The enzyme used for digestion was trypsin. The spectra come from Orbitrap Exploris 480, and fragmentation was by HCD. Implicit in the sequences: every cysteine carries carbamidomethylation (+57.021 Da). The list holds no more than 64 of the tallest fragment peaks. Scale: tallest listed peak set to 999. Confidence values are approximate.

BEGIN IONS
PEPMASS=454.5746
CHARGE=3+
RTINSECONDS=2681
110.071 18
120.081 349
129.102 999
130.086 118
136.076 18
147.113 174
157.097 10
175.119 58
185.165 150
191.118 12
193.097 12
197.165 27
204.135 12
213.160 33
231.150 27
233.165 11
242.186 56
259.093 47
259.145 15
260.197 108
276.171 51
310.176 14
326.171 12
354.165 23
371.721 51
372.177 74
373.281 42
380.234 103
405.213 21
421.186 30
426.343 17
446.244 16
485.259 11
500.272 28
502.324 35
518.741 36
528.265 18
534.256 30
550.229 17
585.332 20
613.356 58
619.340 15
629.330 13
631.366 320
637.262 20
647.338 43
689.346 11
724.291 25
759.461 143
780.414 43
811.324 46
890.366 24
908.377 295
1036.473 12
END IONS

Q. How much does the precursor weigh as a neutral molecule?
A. The neutral mass is 1360.702 Da, from (m/z − 1.00728) × 3.

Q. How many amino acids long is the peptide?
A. 12 residues in total.

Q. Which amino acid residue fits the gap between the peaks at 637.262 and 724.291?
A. gap=87.029; residue=serine (S); residue mass=87.032

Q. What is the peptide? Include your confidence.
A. IVLKPSSSEMDR
Match probability: 99%

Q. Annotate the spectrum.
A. 175.119 -> y1; 185.165 -> a2; 213.160 -> b2; 421.186 -> y3; 518.741 -> y9^2; 550.229 -> y4; 637.262 -> y5; 724.291 -> y6; 811.324 -> y7; 890.366 -> y8-18; 908.377 -> y8; 1036.473 -> y9

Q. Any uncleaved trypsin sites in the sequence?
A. No, none.

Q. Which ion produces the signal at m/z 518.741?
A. At m/z 518.741: y9^2, corresponding to the last 9 residues (KPSSSEMDR), charge 2+.

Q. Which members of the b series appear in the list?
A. b2.

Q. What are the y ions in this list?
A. y1, y3, y4, y5, y6, y7, y8 and y9.